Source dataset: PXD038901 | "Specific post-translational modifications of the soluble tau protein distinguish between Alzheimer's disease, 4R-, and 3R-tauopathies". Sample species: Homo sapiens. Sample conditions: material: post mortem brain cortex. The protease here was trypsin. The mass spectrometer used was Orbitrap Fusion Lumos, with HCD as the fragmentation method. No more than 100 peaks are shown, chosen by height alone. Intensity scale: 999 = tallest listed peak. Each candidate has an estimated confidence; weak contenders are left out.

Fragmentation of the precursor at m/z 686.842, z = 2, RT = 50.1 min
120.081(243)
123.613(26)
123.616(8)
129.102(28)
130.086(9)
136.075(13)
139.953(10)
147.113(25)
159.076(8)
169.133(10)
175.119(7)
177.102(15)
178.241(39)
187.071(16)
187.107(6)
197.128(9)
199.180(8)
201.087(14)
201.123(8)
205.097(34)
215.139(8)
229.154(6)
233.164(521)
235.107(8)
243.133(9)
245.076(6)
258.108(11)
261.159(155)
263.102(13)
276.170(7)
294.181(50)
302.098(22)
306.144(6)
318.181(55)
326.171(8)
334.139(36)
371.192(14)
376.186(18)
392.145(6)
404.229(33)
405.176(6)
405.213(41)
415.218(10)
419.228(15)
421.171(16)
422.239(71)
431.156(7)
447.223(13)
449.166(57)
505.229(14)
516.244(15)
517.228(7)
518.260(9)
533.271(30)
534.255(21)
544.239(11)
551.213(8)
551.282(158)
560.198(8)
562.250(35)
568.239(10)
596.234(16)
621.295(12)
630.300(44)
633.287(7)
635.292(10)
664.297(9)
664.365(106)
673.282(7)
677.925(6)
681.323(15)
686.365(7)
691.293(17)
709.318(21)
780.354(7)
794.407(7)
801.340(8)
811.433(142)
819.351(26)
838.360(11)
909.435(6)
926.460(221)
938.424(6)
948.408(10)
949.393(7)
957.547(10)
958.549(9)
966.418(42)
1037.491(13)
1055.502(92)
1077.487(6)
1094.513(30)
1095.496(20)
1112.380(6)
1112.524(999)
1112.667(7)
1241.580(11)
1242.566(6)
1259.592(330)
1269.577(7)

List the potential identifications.
IFGEDFIEQFK
Confidence in the match: confident

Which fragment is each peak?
{"120.081": "imm F", "129.102": "y1-H2O", "130.086": "y1-NH3", "147.113": "y1", "159.076": "GE-CO internal", "177.102": "FG-CO internal", "187.071": "GE internal", "205.097": "FG internal", "215.139": "IE-CO internal", "233.164": "a2", "235.107": "DF-CO internal", "243.133": "IE internal", "245.076": "ED internal", "258.108": "EQ internal", "261.159": "b2", "263.102": "DF internal", "276.170": "y2-H2O", "294.181": "y2", "302.098": "GED internal", "318.181": "b3", "334.139": "FGE internal", "371.192": "IEQ internal", "376.186": "DFI internal", "392.145": "EDF internal", "404.229": "y3-H2O", "405.176": "EQF internal", "405.213": "y3-NH3", "419.228": "a4", "422.239": "y3", "447.223": "b4", "449.166": "FGED internal", "505.229": "EDFI internal", "518.260": "FIEQ internal", "533.271": "y4-H2O", "534.255": "y4-NH3", "544.239": "b5-H2O", "551.282": "y4", "562.250": "b5", "621.295": "y10-H2O++", "630.300": "y10++", "664.365": "y5", "681.323": "a6", "709.318": "b6", "794.407": "y6-NH3", "811.433": "y6", "909.435": "y7-NH3", "926.460": "y7", "1037.491": "y8-H2O", "1055.502": "y8", "1094.513": "y9-H2O", "1095.496": "y9-NH3", "1112.524": "y9", "1241.580": "y10-H2O", "1242.566": "y10-NH3", "1259.592": "y10"}

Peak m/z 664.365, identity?
It is y5 at m/z 664.365: the last 5 residues (IEQFK), charge 1+.

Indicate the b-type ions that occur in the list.
b2, b3, b4, b5 and b6.

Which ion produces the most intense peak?
The peak at m/z 1112.524 belongs to y9, i.e. the last 9 residues (GEDFIEQFK), charge 1+.

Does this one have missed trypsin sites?
Zero.